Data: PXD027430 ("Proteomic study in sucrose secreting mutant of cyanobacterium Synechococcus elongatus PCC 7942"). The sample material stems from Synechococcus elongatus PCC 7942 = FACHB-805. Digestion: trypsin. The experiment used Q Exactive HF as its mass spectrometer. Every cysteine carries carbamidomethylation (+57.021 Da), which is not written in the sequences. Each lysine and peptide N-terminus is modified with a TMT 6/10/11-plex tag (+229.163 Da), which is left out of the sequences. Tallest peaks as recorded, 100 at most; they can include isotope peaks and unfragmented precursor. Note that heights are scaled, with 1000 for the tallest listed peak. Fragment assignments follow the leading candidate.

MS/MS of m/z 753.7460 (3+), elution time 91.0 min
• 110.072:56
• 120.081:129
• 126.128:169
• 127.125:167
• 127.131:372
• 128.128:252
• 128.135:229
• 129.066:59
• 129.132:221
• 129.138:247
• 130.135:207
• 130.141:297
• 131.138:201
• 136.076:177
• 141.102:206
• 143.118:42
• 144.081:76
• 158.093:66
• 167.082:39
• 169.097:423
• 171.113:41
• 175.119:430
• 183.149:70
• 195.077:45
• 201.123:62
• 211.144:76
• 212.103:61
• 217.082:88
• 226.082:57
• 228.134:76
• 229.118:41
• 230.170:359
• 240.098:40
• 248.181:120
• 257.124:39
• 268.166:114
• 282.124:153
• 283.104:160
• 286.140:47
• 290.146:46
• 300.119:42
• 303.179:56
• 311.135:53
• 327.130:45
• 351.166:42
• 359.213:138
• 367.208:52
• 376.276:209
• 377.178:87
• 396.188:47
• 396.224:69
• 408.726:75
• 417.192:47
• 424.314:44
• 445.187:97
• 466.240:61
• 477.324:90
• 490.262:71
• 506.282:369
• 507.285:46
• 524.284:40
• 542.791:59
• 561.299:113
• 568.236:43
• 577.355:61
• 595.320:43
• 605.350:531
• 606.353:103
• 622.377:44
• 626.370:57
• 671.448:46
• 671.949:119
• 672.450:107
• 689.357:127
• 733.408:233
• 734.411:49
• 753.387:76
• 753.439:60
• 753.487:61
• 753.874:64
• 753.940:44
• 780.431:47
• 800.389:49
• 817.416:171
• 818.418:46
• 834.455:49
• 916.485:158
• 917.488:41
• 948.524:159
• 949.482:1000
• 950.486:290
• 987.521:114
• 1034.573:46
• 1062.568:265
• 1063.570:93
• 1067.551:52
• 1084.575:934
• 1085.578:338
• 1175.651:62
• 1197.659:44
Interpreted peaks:
| m/z | ion |
|---|---|
| 175.12 | y1+ |
| 290.15 | y2+ |
| 377.18 | y3+ |
| 490.26 | y4+ |
| 561.30 | y5+ |
| 689.36 | y6+ |
| 817.42 | y7+ |
| 916.49 | y8+ |
| 987.52 | y9+ |
| 1084.58 | y10+ |
| 542.79 | y10++ |
| 1197.66 | y11+ |
| 359.21 | b1+ |
| 506.28 | b2+ |
| 605.35 | b3+ |
| 733.41 | b4+ |
| 834.46 | b5+ |
| 949.48 | b6+ |
| 1062.57 | b7+ |
| 1175.65 | b8+ |
| 158.09 | y1-NH3+ |
| 800.39 | y7-NH3+ |
| 1067.55 | y10-NH3+ |
| 577.36 | a3+ |
| 1034.57 | a7+ |
| 141.10 | int. PA-CO |
| 143.12 | int. AV-CO |
| 169.10 | int. PA |
| 171.11 | int. AV |
| 183.15 | int. LP-CO |
| 201.12 | int. LS |
| 211.14 | int. LP |
| 217.08 | int. TD |
| 228.13 | int. VQ |
| 229.12 | int. DL |
| 257.12 | int. QQ |
| 268.17 | int. PAV |
| 396.22 | int. PAVQ |
| 524.28 | int. PAVQQ |
| 595.32 | int. PAVQQA |
| 120.08 | immonium F |
| 230.17 | intact tag |
| 126.13 | reporter |
| 127.13 | reporter |
| 127.13 | reporter |
| 128.13 | reporter |
| 128.14 | reporter |
| 129.13 | reporter |
| 129.14 | reporter |
| 130.14 | reporter |
| 130.14 | reporter |
| 131.14 | reporter |
| 507.29 | b2+ M+1 |
| 606.35 | b3+ M+1 |
| 734.41 | b4+ M+1 |
| 818.42 | y7+ M+1 |
| 917.49 | y8+ M+1 |
| 950.49 | b6+ M+1 |
| 1063.57 | b7+ M+1 |
| 1085.58 | y10+ M+1 |
First choice: EFVQTDLLPAVQQALSDR (high)
PTMs: only the fixed ones
Chemical formula: C97[13C]4H164N25[15N]O32
Precursor error: +2.3 ppm
Matched intensity: 78%
Protein's organism: Synechococcus elongatus